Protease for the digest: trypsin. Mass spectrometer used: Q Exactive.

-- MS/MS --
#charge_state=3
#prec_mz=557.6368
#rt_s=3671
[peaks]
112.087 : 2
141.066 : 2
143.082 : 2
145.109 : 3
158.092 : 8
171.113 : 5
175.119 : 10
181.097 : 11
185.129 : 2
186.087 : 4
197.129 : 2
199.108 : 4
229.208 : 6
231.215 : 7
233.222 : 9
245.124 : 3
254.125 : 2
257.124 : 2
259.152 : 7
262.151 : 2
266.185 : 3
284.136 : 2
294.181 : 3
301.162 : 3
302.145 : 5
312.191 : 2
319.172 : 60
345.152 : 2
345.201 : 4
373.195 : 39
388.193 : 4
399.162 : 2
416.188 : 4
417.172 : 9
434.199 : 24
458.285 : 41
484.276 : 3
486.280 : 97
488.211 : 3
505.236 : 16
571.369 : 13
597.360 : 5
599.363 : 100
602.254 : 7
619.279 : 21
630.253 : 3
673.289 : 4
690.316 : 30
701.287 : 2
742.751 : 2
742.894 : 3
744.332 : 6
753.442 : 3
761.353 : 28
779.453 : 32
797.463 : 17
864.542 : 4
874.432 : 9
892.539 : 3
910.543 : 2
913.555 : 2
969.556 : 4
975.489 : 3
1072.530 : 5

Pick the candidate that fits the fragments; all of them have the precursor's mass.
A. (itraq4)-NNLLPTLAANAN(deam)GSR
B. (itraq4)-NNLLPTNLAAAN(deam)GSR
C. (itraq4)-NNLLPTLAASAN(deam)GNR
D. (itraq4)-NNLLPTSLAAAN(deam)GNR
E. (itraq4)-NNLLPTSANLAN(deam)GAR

A.

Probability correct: 99%
Explained peaks: {"b4+": 599.363, "b3+": 486.280, "y3+": 319.172, "a3+": 458.285, "b2+": 373.195, "b6-H2O+": 779.453, "y7+": 690.316, "y8+": 761.353, "y4+": 434.199, "y6+": 619.279, "b6+": 797.463, "y5+": 505.236, "a4+": 571.369, "internal PT-H2O": 181.097, "y1+": 175.119, "y4-NH3+": 417.172, "y9+": 874.432, "y1-NH3+": 158.092, "b1+": 259.152, "y6-NH3+": 602.254, "y8-NH3+": 744.332, "internal PT-CO": 171.113, "y11+": 1072.530, "y3-NH3+": 302.145, "y7-NH3+": 673.289, "internal PT": 199.108, "a2+": 345.201, "y4-H2O+": 416.188, "internal AN": 186.087, "internal LPT-H2O": 294.181, "y3-H2O+": 301.162, "y5-NH3+": 488.211, "y10+": 975.489, "b7-H2O+": 892.539, "y2-NH3+": 245.124, "cleaved tag": 145.109, "internal AAN": 257.124, "y2+": 262.151, "internal LPT": 312.191, "R-NH3 immonium": 112.087, "internal AA": 143.082, "b7+": 910.543, "internal LA": 185.129}